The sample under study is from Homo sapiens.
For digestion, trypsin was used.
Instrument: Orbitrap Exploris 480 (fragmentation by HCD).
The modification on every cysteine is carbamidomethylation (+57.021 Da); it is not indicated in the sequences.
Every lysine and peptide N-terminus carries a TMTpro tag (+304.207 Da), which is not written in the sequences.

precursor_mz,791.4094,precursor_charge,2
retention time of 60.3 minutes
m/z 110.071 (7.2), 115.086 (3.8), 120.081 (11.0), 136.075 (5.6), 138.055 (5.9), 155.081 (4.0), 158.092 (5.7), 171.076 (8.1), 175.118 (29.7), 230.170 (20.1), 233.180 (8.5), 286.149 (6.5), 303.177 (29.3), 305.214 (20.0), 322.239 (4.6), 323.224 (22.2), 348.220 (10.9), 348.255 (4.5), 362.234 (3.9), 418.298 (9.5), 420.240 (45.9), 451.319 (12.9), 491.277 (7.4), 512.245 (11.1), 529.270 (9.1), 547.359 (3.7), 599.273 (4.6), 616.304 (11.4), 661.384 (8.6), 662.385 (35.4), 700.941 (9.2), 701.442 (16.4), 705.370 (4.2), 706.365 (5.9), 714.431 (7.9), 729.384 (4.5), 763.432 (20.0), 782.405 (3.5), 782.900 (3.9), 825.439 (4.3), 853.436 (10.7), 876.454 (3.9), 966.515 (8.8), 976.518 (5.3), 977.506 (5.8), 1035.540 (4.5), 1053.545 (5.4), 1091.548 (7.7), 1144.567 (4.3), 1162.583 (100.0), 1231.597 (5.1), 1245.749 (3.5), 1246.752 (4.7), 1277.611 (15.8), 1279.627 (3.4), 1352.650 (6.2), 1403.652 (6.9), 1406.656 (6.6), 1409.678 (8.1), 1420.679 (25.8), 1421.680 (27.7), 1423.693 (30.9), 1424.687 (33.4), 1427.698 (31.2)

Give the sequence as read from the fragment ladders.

The uncharged mass of the precursor at m/z 791.4094 (2+) is 1580.804 Da.

y series, C-terminal residue first, counted from water plus a proton (19.018):
y1 175.118: +156.100 = R
y2 303.177: +128.059 = Q
y4 529.270: +226.093 = a gap consistent with E + P
y5 616.304: +87.034 = S
y6 729.384: +113.080 = L/I
y7 876.454: +147.070 = F
y8 977.506: +101.052 = T
y9 1091.548: +114.042 = N
y10 1162.583: +71.035 = A
Step from the final y ion to the whole peptide (MH+): 419.23 = perhaps D, after taking off the terminal +304.21

b series, read from the N-terminus, beginning at a proton (1.007):
b1 420.240: +419.233 = perhaps D, after taking off the terminal +304.21
b2 491.277: +71.037 = A
b4 706.365: +215.088 = a gap consistent with N + T, or Q + S
b5 853.436: +147.071 = F
b6 966.515: +113.079 = L/I
b7 1053.545: +87.030 = S
b9 1279.627: +226.082 = a gap consistent with E + P
Going from the last b ion to the whole peptide (MH+ minus water): 284.17 = a gap consistent with Q + R

These singly charged ions give only part of the sequence: (419.233 Da)ANTFLS(226.082 Da)QR. Any L could be I.

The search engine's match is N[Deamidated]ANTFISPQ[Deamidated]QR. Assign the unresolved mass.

[TMTpro]-N[Deamidated] weighs 419.234, for the gap of 419.233.
PQ[Deamidated] weighs 226.095, for the gap of 226.082.
The whole peptide comes to 1580.812 Da, against 1580.804 measured.

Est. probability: 98%
Matched peaks: 120.081: imm. F | 158.092: y1-NH3 | 175.118: y1 | 286.149: y2-NH3 | 303.177: y2 | 305.214: intact tag | 420.240: b1 | 491.277: b2 | 512.245: y4-NH3 | 529.270: y4 | 599.273: y5-NH3 | 616.304: y5 | 706.365: b4 | 729.384: y6 | 782.405: precursor-H2O++ | 782.900: precursor-NH3++ | 825.439: a5 | 853.436: b5 | 876.454: y7 | 966.515: b6 | 977.506: y8 | 1035.540: b7-H2O | 1053.545: b7 | 1091.548: y9 | 1144.567: y10-H2O | 1162.583: y10 | 1279.627: b9